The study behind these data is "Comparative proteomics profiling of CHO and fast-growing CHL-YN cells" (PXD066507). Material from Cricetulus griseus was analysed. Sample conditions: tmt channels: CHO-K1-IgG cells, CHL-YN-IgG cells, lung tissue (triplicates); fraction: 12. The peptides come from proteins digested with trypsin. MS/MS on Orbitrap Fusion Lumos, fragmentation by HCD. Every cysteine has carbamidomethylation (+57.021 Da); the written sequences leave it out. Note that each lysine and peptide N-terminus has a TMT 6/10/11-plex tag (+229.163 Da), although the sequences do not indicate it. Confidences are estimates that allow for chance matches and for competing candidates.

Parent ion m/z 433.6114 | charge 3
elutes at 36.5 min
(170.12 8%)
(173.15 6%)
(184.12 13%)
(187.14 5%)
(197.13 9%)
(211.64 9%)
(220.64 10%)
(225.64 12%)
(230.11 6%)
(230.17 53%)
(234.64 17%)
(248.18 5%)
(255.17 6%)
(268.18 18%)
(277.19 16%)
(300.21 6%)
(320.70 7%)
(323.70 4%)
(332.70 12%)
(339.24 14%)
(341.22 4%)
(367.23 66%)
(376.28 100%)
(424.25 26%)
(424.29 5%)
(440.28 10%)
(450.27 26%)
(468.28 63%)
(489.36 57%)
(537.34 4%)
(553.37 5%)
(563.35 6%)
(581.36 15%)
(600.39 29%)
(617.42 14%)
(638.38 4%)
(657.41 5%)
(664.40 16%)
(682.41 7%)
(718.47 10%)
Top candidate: HTLTQIK (high)
Modified residues: only the fixed ones
Formula: C53[13C]8H105N13[15N]2O15
Theoretical neutral mass: 1297.8124 Da
Error: +0.0 ppm
Bond coverage: 6 of 6
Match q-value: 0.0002
Observed mass: 1297.812 Da
Annotation:
184.12: b_1 2+
225.64: b_2-H2O 2+
230.11: int. TQ
230.17: intact tag
234.64: b_2 2+
332.70: b_4-H2O 2+
339.24: a_1
367.23: b_1
376.28: y_1
440.28: a_2
450.27: b_2-H2O
468.28: b_2
489.36: y_2
553.37: a_3
563.35: b_3-H2O
581.36: b_3
600.39: y_3-NH3
617.42: y_3
664.40: b_4-H2O
682.41: b_4
718.47: y_4